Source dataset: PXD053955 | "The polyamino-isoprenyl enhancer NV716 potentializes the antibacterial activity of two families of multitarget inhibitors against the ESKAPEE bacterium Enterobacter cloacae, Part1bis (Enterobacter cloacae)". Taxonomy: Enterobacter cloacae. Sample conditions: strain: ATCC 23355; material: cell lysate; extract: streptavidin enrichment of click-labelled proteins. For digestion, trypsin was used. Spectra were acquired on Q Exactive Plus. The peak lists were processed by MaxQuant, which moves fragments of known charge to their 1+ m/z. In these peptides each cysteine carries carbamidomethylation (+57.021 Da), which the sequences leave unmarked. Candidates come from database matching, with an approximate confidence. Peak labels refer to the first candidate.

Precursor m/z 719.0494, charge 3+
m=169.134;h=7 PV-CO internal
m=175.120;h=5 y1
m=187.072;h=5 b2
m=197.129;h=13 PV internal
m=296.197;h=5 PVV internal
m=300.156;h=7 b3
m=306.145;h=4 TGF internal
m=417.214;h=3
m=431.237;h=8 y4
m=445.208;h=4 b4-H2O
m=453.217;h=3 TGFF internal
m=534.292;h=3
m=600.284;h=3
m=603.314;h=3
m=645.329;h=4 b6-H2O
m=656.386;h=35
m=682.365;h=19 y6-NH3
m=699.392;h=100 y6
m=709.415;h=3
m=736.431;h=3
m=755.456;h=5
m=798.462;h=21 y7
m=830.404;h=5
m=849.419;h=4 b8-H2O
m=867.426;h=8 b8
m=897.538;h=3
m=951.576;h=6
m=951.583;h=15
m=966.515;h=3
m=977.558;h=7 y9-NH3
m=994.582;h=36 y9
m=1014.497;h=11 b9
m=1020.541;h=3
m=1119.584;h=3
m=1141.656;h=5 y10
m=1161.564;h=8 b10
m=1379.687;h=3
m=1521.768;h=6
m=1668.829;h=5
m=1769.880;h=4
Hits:
1. EGIYVTGFFFPVVPK[Carbamyl]GQAR - probable, 90%
Molecular formula: C103H151N25O26 | Matched intensity: 71% | Cleavages seen: 9 of 18 | Measured neutral mass: 2154.126 Da